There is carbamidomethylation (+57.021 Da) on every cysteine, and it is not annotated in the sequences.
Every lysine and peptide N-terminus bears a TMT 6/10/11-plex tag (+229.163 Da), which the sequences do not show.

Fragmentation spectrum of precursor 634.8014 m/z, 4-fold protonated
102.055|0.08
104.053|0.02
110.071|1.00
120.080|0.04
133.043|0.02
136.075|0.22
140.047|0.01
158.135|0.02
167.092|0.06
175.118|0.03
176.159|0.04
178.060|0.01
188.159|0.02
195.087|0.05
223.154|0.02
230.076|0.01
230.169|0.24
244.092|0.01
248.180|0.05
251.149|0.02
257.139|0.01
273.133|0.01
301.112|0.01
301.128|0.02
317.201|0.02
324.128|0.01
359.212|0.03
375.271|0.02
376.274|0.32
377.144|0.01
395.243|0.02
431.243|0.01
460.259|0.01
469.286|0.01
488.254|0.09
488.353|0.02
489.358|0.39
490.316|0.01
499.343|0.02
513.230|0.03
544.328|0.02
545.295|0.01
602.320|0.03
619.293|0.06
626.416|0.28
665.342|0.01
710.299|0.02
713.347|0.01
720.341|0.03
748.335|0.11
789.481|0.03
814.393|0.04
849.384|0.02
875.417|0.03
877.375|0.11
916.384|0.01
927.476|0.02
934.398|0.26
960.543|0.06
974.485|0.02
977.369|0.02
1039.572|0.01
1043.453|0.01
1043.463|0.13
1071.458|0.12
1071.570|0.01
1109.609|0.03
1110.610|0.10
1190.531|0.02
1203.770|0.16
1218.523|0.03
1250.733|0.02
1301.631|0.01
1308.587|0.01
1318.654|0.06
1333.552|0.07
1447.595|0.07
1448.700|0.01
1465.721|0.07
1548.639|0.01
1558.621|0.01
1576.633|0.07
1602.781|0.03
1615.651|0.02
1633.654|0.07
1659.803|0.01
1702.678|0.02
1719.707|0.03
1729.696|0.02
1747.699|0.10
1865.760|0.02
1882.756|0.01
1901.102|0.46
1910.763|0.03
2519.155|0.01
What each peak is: y1 +K 376.274, y2 +L 489.358, y3 +H 626.416, y4 +Y 789.481, y4++ 395.243, y6 +GN 960.543, y7++ +E 545.295, y8++ +N 602.320, y9 +D 1318.654, y10 +F 1465.721, y11 +H 1602.781, y12 +G 1659.803, b1 +E 359.212, b2 +E 488.254, b3 +M 619.293, b4 +E 748.335, b5 +E 877.375, b6 +G 934.398, b7 +H 1071.458, b8 +F 1218.523, b9 +D 1333.552, b10 +N 1447.595, b11 +E 1576.633, b12 +G 1633.654, b13 +N 1747.699, b14 +Y 1910.763, y7-H2O 1071.570, y9-NH3 1301.631, y10-NH3 1448.700, b6-H2O 916.384, b11-H2O 1558.621, b12-H2O 1615.651, b13-H2O 1729.696, a2 460.259, a4 720.341, a5 849.384, a7 1043.463, a8 1190.531, a11 1548.639, a13 1719.707, a14 1882.756, GH-CO internal 167.092, GH internal 195.087, HL-CO internal 223.154, DN internal 230.076, NE internal 244.092, HL internal 251.149, YH-CO internal 273.133, NEG internal 301.112, YH internal 301.128, EGH internal 324.128, FDN internal 377.144, imm(E) 102.055, imm(M) 104.053, imm(H) 110.071, imm(F) 120.080, imm(Y) 136.075, whole tag 230.169
Best candidate: EEMEEGHFDNEGNYHLK
Conf.: 0.99
Other possibilities: none in contention
Monoisotopic mass: 2535.1742 Da
Matched intensity: 78%
Protein: CD2 antigen cytoplasmic tail-binding protein 2 (NEMVEDRAFT_v1g182369, A7RV94)
Location: 81-97
Precursor neutral mass: 2535.176 Da
Order not fixed by the main ion series: none

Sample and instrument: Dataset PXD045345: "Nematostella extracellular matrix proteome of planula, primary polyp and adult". Sample species: Nematostella vectensis. The digest was prepared with trypsin. Tandem mass spectra were obtained on Q Exactive.